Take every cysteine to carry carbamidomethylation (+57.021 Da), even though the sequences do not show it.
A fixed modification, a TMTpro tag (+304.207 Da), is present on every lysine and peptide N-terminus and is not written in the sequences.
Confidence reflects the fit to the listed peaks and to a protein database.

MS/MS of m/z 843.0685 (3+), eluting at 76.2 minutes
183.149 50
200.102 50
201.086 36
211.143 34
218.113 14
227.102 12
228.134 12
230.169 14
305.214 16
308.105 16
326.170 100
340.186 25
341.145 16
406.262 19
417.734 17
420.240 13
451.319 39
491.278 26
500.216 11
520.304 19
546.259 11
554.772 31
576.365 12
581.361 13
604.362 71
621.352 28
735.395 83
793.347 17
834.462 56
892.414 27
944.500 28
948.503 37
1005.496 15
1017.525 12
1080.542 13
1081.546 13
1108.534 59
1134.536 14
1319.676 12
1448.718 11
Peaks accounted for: 218.113 -> y2, 406.262 -> b1, 520.304 -> b2, 621.352 -> b3, 735.395 -> b4, 834.462 -> b5, 948.503 -> b6, 1108.534 -> b7, 200.102 -> y2-H2O, 201.086 -> y2-NH3, 1080.542 -> a7, 326.170 -> int PLD, 340.186 -> int PIE, 500.216 -> int CPIE, 305.214 -> tag ion, 1081.546 -> a7 isotope
Call: TNTNVNCPIECFMPLDVQA [high]
Modified residues: only the fixed ones; Chemical formula: C101[13C]7H172N26[15N]2O35S3; Calculated mass: 2526.1878 Da; Explained intensity: 53%; Protein: Fibronectin (FN1, P02751); Residues: 2452-2470; Taxon: Homo sapiens; Observed mass: 2526.184 Da

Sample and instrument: Organism(s): Homo sapiens. Recorded for this sample: strain: IMR-90; material: lung fibroblast culture supernatant (secretome); method: TMT multiplexed, Orbitrap Fusion Lumos; extract: tryptic peptides. Protein cleavage by trypsin.